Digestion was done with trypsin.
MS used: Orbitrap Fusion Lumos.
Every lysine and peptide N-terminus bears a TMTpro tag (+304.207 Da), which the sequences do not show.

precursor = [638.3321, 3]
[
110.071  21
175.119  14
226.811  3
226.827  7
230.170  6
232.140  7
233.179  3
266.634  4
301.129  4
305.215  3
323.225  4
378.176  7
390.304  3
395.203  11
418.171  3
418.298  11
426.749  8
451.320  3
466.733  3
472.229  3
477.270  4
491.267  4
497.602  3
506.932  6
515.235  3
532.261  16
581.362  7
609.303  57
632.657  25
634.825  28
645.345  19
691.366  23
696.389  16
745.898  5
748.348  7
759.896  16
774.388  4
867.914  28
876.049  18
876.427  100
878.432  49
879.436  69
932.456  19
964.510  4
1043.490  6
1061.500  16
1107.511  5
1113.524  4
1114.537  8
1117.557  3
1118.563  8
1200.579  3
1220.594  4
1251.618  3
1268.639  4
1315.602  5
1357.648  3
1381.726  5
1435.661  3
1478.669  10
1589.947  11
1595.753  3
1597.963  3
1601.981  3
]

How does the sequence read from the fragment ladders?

Converting the precursor at m/z 638.3321 (3+) to neutral mass gives 1911.974 Da.

y ladder as read from the C-terminus, with water plus a proton (19.018) as the base:
y1 175.119: +156.101 = R
y2 232.140: +57.021 = G
y3 395.203: +163.063 = Y
y4 532.261: +137.058 = H
y5 645.345: +113.084 = L/I
y6 774.388: +129.043 = E
y8 932.456: +158.068 = a gap that may be A + S, or G + T (this step gives no order)
y9 1061.500: +129.044 = E
Last y ion to whole peptide (MH+): 851.48 = a gap (residues unknown)

b ions read from the N-terminal end; the starting point is a proton (1.007):
b1 418.298: +417.291 = L/I with the terminal +304.21
b2 581.362: +163.064 = Y
b3 696.389: +115.027 = D
b? 1268.639: +572.250 = a gap (residues unknown)
b? 1381.726: +113.087 = L/I

From b 696.389, y 1061.500 and the neutral mass: 156.10 = R

That gives LYDRE(158.068 Da)ELHYGR; these steps do not settle the rest. Each L may be isoleucine.

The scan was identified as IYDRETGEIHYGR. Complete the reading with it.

158.068 Da is TG, whose residues add up to 158.069.
The peptide's calculated mass is 1911.976 Da.

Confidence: 0.99
Interpreted peaks: Imm-H 110.071, y1 175.119, y2 232.140, y4^2 266.634, internal HY 301.129, intact tag 305.215, y3-NH3 378.176, a1 390.304, y3 395.203, b1 418.298, b4^2 426.749, y8^2 466.733, b5^2 491.267, y4-NH3 515.235, y4 532.261, b2 581.362, y10^2 609.303, prec-NH3^3 632.657, b8^2 634.825, y5 645.345, b9^2 691.366, b3 696.389, y12^2 748.348, b10^2 759.896, y6 774.388, y8 932.456, b5-NH3 964.510, y9-H2O 1043.490, y9 1061.500, y10-NH3 1200.579, b8-NH3 1251.618, b8 1268.639, y11-NH3 1315.602, b9 1381.726, y12-NH3 1478.669